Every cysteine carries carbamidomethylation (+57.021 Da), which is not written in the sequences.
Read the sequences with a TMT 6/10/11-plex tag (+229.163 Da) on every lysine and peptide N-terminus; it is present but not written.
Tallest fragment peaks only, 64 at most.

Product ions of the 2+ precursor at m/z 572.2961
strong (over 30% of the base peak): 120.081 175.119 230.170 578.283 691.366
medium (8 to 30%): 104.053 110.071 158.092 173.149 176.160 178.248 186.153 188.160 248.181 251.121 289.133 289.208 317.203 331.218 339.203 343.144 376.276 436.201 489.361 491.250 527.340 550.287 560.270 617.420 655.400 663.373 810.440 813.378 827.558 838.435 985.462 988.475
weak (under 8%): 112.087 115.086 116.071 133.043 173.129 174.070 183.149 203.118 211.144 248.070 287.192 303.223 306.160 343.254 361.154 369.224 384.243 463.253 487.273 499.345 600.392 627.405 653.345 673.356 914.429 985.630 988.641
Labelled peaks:
104.053	immonium M
112.087	immonium R-NH3
120.081	immonium F
133.043	immonium C(cam)
158.092	y1-NH3
175.119	y1
230.170	tag ion
289.133	y2-NH3
303.223	a1
306.160	y2
331.218	b1
343.144	int CSL-H2O
361.154	int CSL
436.201	y3-NH3
463.253	a2
491.250	b2
550.287	a3
560.270	b3-H2O
578.283	b3
653.345	y5
663.373	a4
673.356	b4-H2O
691.366	b4
810.440	a5
813.378	y6
838.435	b5
Putative IDs:
1) TCSLFMR [0.99]
Modifications: only the fixed ones | Formula: C46[13C]4H83N12[15N]O13S2 | Monoisotopic mass: 1142.5779 Da | Bonds covered: 6 of 6 | Source protein: Serrate RNA effector molecule homolog (SRRT, Q9BXP5) | Stretches of unproven order: none

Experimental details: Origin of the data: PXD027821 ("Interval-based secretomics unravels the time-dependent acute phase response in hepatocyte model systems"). The sample material stems from Homo sapiens. Protein cleavage by trypsin. The instrument in this experiment was Q Exactive.